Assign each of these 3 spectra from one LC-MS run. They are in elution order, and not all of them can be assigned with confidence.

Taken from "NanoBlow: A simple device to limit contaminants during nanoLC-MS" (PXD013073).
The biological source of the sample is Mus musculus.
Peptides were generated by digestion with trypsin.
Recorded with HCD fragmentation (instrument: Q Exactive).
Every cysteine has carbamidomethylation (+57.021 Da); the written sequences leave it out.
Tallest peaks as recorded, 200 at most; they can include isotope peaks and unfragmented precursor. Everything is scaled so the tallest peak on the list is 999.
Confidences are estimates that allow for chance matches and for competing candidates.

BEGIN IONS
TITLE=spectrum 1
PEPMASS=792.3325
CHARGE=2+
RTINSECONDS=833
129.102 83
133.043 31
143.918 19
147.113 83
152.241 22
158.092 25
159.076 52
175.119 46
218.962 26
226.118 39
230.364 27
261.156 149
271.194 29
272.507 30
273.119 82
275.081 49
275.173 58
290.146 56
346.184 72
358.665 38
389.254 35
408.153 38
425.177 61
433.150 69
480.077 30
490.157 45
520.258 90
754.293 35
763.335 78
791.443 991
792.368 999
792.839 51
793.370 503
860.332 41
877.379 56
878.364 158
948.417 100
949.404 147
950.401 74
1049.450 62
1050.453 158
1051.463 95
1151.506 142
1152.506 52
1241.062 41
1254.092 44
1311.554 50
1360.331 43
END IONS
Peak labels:
* 147.113 = y1 +K
* 261.156 = y2 +N
* 520.258 = y4 +CV
* 763.335 = y6 +QN[Deamidated]
* 878.364 = y7 +D
* 949.404 = y8 +A
* 1050.453 = y9 +T
* 1151.506 = y10 +T
* 159.076 = b2 +TG
* 273.119 = b3 +N
* 433.150 = b4 +C
* 129.102 = y1-H2O
* 275.081 = int. NC
* 133.043 = Imm-C(cam)
* 950.401 = y8 iso1
* 1051.463 = y9 iso1
* 1152.506 = y10 iso1
Top hit: TGNCTTADQN[Deamidated]CVNK, leaning / TGNCTTADQ[Deamidated]NCVNK, doubtful
Source protein: Potassium voltage-gated channel subfamily A member 1 (Kcna1, P16388)
Protein positions: 475-488
Taxon: Mus musculus
Neutral mass: 1582.650 Da

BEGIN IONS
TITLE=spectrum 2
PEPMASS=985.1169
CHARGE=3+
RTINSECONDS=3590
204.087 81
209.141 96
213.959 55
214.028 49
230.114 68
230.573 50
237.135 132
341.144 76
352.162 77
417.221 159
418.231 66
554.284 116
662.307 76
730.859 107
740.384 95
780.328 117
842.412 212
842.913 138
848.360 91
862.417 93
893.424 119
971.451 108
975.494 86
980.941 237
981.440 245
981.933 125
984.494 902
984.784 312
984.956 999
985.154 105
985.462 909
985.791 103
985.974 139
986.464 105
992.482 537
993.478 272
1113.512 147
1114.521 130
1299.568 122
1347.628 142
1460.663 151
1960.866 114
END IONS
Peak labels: none made
Top hit: unknown
Neutral mass: 2952.329 Da

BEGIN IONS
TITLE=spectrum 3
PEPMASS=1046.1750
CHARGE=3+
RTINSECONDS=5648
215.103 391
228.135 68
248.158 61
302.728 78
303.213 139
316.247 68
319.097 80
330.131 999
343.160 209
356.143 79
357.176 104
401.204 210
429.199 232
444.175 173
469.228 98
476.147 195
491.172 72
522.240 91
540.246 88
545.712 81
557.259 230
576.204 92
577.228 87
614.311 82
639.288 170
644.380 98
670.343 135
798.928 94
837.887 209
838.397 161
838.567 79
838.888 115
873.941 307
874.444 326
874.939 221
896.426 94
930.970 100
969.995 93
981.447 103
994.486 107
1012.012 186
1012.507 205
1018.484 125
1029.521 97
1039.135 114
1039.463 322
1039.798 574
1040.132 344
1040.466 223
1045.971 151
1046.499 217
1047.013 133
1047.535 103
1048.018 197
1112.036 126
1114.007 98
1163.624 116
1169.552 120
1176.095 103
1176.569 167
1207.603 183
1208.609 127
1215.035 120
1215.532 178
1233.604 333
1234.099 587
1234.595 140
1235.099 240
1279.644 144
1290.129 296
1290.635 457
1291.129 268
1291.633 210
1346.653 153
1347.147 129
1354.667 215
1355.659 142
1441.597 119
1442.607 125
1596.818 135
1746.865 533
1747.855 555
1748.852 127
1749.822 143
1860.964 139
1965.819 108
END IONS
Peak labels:
* 303.213 = y2 +RK
* 994.486 = y8
* 1207.603 = y11 +GGV
* 1746.865 = y16
* 873.941 = y16(2+)
* 1012.012 = y18(2+) +YL
* 1112.036 = y20(2+) +EA
* 1176.569 = y21(2+) +Q[Deamidated]
* 1234.099 = y22(2+) +D
* 1354.667 = y24(2+) +QI
* 215.103 = b2 +DV
* 330.131 = b3 +D
* 429.199 = b4 +V
* 557.259 = b5 +Q
* 670.343 = b6 +I
* 401.204 = a4
* 228.135 = int. VQ
* 343.160 = int. DVQ
* 357.176 = int. QID
* 469.228 = int. LPEE
* 874.444 = y16(2+) iso1
* 874.939 = y16(2+) iso2
* 1012.507 = y18(2+) iso1
* 1208.609 = y11 iso1
* 1234.595 = y22(2+) iso1
* 1235.099 = y22(2+) iso2
* 1747.855 = y16 iso1
* 1748.852 = y16 iso2
Top hit: DVDVQIDQ[Deamidated]EAYLPEEIAGGVEIYNGDRK, tentative / DVDVQIDQEAYLPEEIAGGVEIYNGDRK via the M+1 peak, doubtful
Source protein: V-type proton ATPase subunit E 1 (Atp6v1e1, P50518)
Protein positions: 162-189
Taxon: Mus musculus
Neutral mass: 3135.503 Da